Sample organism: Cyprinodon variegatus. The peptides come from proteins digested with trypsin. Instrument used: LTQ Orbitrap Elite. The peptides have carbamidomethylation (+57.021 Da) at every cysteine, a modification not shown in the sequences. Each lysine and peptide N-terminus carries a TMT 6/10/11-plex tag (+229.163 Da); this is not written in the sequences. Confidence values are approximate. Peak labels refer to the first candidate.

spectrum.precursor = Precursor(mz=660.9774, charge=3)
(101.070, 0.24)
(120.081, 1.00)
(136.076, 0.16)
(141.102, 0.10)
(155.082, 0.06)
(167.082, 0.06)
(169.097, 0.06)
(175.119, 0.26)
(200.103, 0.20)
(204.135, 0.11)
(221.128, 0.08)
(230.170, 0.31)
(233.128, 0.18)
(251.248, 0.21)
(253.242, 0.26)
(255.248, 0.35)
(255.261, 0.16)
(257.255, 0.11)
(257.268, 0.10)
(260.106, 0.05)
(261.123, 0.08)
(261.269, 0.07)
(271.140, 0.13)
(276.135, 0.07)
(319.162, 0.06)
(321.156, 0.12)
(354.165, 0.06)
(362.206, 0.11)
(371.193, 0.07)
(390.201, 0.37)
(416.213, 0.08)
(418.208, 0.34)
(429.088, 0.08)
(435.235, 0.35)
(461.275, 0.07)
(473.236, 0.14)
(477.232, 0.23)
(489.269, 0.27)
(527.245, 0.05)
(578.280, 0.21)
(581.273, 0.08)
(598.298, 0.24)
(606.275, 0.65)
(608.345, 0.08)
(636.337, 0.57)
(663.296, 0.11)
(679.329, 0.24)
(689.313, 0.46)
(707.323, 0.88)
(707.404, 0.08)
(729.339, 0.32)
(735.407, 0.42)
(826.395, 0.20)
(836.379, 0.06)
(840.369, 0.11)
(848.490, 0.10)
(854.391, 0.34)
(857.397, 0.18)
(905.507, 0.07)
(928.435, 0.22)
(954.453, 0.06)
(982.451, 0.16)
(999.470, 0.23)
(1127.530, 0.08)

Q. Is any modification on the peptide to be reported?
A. No, nothing to report.

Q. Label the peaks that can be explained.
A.
  175.119 y1
  435.235 y3
  598.298 y4
  729.339 y5
  857.397 y6
  928.435 y7
  999.470 y8
  1127.530 y9
  390.201 b1
  477.232 b2
  606.275 b3
  707.323 b4
  854.391 b5
  982.451 b6
  321.156 y2-NH3
  418.208 y3-NH3
  581.273 y4-NH3
  840.369 y6-NH3
  689.313 b4-H2O
  836.379 b5-H2O
  362.206 a1
  578.280 a3
  679.329 a4
  826.395 a5
  954.453 a6
  200.103 int(QA)
  233.128 int(YP-CO)
  260.106 int(QM)
  261.123 int(YP)
  271.140 int(QAA)
  276.135 int(FQ)
  101.070 Q immonium
  120.081 F immonium
  136.076 Y immonium
  230.170 tag ion

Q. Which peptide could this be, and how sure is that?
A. CSETFQAAQMYPYR
Probability: 99%

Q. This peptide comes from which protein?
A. C-factor-like (A0A3Q2CLN1), residues 21 to 34.

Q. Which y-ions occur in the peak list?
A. y1, y3, y4, y5, y6, y7, y8 and y9.